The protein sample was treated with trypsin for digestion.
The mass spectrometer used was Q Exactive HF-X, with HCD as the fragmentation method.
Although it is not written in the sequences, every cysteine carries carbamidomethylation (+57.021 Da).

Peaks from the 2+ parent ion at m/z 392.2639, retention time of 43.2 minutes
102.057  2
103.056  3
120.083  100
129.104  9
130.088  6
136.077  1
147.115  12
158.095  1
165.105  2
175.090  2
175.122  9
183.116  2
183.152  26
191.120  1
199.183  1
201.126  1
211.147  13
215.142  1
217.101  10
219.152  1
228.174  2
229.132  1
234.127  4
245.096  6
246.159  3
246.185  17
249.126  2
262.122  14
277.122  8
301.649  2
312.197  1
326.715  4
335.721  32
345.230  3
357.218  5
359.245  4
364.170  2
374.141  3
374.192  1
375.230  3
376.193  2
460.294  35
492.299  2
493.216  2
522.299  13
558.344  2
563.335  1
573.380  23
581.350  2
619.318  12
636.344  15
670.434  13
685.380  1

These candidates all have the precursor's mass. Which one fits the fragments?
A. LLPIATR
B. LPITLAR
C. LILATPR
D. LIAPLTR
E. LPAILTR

Option B. Counting the matched b and y ions gives 4 for A, 8 for B, 3 for C, 3 for D and 5 for E.

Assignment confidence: 99%
Peak assignments: y1-NH3 158.095, y1 175.122, a2 183.152, b2 211.147, y2-NH3 229.132, y2 246.159, int(PIT) 312.197, y6-H2O 2+ 326.715, y6 2+ 335.721, y3 359.245, y4 460.294, y5 573.380, y6 670.434